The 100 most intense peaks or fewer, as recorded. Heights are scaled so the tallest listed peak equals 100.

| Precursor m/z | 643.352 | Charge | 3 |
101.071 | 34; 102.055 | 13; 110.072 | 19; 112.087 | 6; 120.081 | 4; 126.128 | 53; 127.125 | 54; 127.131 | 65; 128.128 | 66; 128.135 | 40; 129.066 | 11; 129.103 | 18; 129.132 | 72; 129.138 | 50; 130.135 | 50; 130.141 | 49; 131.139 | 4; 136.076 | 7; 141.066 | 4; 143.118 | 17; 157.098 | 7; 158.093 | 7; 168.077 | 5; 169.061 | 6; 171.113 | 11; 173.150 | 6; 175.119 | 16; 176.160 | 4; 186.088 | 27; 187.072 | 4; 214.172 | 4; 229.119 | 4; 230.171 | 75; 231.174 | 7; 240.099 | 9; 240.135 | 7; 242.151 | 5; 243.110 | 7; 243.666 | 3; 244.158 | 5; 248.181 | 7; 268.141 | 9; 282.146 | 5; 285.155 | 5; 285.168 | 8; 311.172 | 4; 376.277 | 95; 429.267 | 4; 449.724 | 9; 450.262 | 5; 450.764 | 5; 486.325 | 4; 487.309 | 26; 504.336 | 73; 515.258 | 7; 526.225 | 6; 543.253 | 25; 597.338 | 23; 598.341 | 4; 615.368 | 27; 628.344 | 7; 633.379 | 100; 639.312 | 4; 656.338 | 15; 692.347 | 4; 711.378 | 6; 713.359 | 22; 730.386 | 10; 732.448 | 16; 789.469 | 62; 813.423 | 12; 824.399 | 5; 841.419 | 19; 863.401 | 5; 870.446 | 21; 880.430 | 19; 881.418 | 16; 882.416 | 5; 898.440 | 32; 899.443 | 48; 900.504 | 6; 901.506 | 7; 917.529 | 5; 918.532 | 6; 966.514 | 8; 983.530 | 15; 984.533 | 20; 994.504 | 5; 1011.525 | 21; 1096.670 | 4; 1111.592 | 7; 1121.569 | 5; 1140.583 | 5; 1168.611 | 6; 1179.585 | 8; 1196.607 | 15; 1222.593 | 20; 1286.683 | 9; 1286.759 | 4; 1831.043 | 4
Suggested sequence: QREELGQGLQGVEQK(+229.16)
Estimated probability: 99%
Elemental formula: C78[13C]4H139N24[15N]O28
Theoretical neutral mass: 1927.0326 Da
Explained intensity: 82%
Bond coverage: 13 of 14
Protein: Cytoskeleton-associated protein 4 (CKAP4, Q07065)
Position in protein: 147-161
Taxon: Homo sapiens
Measured neutral mass: 1927.034 Da
Marked peaks: {"633.38": "y3", "376.28": "y1", "230.17": "whole tag", "504.34": "y2", "129.13": "reporter ion", "128.13": "reporter ion", "127.13": "reporter ion", "789.47": "y5", "127.13": "reporter ion", "126.13": "reporter ion", "129.14": "reporter ion", "130.14": "reporter ion", "130.14": "reporter ion", "128.14": "reporter ion", "101.07": "a1", "898.44": "b8", "186.09": "internal GQ", "615.37": "y3-H2O", "487.31": "y2-NH3", "543.25": "b4", "713.36": "b6", "870.45": "a8", "1011.53": "b9", "880.43": "b8-H2O", "841.42": "b7", "129.10": "internal GV-CO", "143.12": "internal LG-CO", "732.45": "y4", "881.42": "b8-NH3", "656.34": "b5", "1196.61": "b11", "983.53": "a9", "102.06": "imm(E)", "813.42": "a7", "171.11": "internal LG", "268.14": "b2-NH3", "449.72": "b8^2+", "285.17": "b2", "1179.59": "b11-NH3", "158.09": "internal GQ-CO", "628.34": "y10-NH3^2+", "157.10": "internal GV", "231.17": "whole tag M+1", "515.26": "a4", "243.11": "internal GQG", "1168.61": "a11", "900.50": "y14^2+", "112.09": "imm(R-NH3)", "526.23": "b4-NH3", "882.42": "b8-NH3 M+1", "244.16": "y2-NH3^2+", "994.50": "b9-NH3", "285.16": "internal QGV", "824.40": "b7-NH3", "917.53": "y6", "450.76": "y6-H2O^2+ M+1", "1121.57": "b10-H2O", "450.26": "y6-H2O^2+", "242.15": "internal LQ", "639.31": "b5-NH3", "486.33": "y2-H2O", "131.14": "reporter ion", "229.12": "internal VE"}

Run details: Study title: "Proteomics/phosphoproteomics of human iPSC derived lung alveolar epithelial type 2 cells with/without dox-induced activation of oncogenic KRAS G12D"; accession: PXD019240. This sample is of Homo sapiens origin. Sample conditions: strain: iPSC line with NKX2-1 GFP and SFTPC tdTomato reporters; material: iPSC-derived alveolar epithelial type 2 cells; genotype: doxycycline-inducible KRAS G12D in AAVS1; extract: whole proteome; tmt mix: doxycycline vs vehicle. Proteins were cut into peptides with trypsin. Measured on Q Exactive HF-X. The peak lists were processed by MaxQuant, which moves fragments of known charge to their 1+ m/z.